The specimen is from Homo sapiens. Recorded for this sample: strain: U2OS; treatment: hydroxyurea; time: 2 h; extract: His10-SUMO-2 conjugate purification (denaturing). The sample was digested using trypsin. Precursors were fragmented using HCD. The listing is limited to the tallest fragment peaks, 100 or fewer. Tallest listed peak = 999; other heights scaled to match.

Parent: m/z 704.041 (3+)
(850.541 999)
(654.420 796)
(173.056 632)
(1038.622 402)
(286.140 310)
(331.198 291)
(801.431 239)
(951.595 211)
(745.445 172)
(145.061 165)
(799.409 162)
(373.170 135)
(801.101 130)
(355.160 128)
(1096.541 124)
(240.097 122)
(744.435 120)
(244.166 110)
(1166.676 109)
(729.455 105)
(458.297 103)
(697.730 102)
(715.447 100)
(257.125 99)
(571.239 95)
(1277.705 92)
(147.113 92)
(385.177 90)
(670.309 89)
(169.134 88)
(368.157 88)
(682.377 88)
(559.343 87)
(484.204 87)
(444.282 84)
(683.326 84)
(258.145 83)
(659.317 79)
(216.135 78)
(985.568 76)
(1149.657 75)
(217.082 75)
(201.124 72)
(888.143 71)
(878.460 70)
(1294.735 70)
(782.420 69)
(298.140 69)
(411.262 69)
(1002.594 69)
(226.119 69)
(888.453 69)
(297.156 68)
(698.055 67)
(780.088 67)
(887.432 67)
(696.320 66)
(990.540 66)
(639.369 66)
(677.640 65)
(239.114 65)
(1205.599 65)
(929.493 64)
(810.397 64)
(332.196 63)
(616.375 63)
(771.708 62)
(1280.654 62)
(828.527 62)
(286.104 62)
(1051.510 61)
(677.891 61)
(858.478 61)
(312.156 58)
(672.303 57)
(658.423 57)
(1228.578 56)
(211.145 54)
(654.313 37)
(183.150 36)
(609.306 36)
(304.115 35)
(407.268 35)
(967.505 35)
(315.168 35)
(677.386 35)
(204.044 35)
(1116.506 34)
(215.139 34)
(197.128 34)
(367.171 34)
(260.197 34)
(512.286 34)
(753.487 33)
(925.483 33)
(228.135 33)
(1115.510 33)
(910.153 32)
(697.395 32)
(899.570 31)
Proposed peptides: {"(+43.01)-ELSESVQQQSTPVPLISPK": "99%"}
Modified residues: carbamylation on the N-terminus | Theoretical neutral mass: 2109.0954 Da | Bonds covered: 14 of 18 | From protein: MYND-type zinc finger-containing chromatin reader ZMYND8 (ZMYND8, Q9ULU4) | Location: 531-549 | Protein's organism: Homo sapiens | Residues the ladder does not order: E4-Q7, P14-L15
What each peak is:
a1+ 145.061
y1+ 147.113
int PV-CO 169.134
b1+ 173.056
int PL-CO 183.150
int PV 197.128
int LS 201.124
int PL 211.145
int SE 217.082
int VQ 228.135
y2+ 244.166
int QQ 257.125
a2+ 258.145
int SES-H2O 286.104
b2+ 286.140
int SVQ-H2O 297.156
int SES 304.115
int SVQ 315.168
y3+ 331.198
b3-H2O+ 355.160
b3+ 373.170
int PVPL 407.268
int PLIS 411.262
y4+ 444.282
b4-H2O+ 484.204
b5-H2O+ 571.239
y6+ 654.420
b6-H2O+ 670.309
y7+ 753.487
y8+ 850.541
y9+ 951.595
y10+ 1038.622
y11-NH3+ 1149.657
y11+ 1166.676
y12-NH3+ 1277.705
y12+ 1294.735